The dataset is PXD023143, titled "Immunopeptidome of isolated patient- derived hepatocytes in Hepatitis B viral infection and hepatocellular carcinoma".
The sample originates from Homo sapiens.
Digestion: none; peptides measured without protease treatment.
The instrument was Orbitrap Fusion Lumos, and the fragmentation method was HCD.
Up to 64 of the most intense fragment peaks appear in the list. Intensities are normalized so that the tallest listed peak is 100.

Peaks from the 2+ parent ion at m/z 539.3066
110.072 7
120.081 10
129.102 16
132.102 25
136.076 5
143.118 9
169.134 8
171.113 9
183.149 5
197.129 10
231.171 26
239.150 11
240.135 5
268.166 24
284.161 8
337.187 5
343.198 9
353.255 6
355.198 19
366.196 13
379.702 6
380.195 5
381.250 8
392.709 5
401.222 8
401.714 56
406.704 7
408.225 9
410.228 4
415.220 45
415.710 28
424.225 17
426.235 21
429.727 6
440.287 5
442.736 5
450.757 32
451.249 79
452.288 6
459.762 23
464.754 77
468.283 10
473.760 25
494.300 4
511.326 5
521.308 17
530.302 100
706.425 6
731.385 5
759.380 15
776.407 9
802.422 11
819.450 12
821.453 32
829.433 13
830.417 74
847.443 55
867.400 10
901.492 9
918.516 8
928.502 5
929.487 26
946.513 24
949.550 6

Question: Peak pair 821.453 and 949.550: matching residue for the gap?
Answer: The peaks are 128.097 apart, matching lysine (K) with residue mass 128.095.

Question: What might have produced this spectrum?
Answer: QKDRTFAVL (99%)

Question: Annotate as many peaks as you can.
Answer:
120.081 → immonium F
132.102 → y1
143.118 → int AV-28
171.113 → int AV
231.171 → y2
239.150 → b2-18
240.135 → b2-17
379.702 → b6-18^2
380.195 → b6-17^2
415.220 → b7-18^2
415.710 → b7-17^2
424.225 → b7^2
464.754 → b8-18^2
473.760 → b8^2
530.302 → parent-18^2
706.425 → y6
759.380 → b6-17
776.407 → b6
819.450 → a7
821.453 → y7
829.433 → b7-18
830.417 → b7-17
847.443 → b7
918.516 → a8
928.502 → b8-18
929.487 → b8-17
946.513 → b8
949.550 → y8

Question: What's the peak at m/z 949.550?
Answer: The peak at m/z 949.550 belongs to y8, i.e. the last 8 residues (KDRTFAVL), charge 1+.